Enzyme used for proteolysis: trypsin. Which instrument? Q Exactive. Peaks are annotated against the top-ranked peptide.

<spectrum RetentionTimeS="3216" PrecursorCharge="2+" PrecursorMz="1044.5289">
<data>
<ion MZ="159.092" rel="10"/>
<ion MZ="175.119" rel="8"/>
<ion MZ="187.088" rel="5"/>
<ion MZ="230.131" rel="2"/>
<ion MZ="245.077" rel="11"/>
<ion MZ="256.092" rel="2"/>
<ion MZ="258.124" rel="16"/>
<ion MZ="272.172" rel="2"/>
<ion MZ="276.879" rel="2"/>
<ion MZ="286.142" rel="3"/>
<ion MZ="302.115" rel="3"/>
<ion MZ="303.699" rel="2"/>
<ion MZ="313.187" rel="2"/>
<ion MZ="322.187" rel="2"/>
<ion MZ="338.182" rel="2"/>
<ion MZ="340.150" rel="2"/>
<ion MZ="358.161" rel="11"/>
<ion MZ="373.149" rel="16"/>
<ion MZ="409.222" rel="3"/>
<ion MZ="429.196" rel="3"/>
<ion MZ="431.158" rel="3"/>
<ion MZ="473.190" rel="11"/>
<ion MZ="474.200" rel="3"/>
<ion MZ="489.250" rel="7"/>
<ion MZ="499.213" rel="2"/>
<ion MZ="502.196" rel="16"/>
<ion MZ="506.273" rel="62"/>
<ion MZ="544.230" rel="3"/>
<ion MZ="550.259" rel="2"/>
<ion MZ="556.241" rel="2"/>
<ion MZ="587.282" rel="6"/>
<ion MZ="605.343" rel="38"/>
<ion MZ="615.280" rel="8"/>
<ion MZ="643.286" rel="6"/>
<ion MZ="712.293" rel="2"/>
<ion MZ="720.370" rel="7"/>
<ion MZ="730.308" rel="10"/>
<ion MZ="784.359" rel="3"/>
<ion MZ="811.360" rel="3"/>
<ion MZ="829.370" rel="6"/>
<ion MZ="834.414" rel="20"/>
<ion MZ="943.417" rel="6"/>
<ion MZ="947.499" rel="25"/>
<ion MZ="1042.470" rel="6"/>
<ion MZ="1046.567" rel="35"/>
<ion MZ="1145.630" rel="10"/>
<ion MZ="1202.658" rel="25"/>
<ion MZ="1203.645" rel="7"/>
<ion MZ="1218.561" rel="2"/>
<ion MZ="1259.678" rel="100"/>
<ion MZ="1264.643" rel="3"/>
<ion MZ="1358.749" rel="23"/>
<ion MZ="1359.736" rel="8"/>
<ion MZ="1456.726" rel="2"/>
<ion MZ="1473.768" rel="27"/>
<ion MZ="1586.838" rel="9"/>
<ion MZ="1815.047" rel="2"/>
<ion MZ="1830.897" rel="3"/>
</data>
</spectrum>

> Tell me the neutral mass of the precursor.
The expression (m/z − 1.00728) × 2 evaluates to 2087.043 Da.

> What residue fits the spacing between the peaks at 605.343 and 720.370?
The residue mass of aspartate (D) is 115.027, which matches the gap of 115.027.

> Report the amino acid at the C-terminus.
R, that is, arginine.

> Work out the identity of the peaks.
175.12  y1
322.19  y2
409.22  y3
506.27  y4
605.34  y5
720.37  y6
834.41  y7
947.50  y8
1046.57  y9
1145.63  y10
1202.66  y11
1259.68  y12
1358.75  y13
1473.77  y14
1586.84  y15
258.12  b2
373.15  b3
502.20  b4
615.28  b5
730.31  b6
829.37  b7
943.42  b9
489.25  y4-NH3
712.29  b6-H2O
811.36  b7-H2O
230.13  a2
474.20  a4
587.28  a5
245.08  DE internal
302.12  WD internal
313.19  VGGV internal
340.15  DEL-H2O internal
358.16  DEL internal
431.16  WDE internal
473.19  DELD internal
159.09  imm. W

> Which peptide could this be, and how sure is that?
AWDELDVGGVVINDVPSFR
Estimated confidence: confident

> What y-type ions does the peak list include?
y1, y2, y3, y4, y5, y6, y7, y8, y9, y10, y11, y12, y13, y14 and y15.

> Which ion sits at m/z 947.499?
The signal at m/z 947.499 corresponds to y8, namely the last 8 residues (INDVPSFR), charge 1+.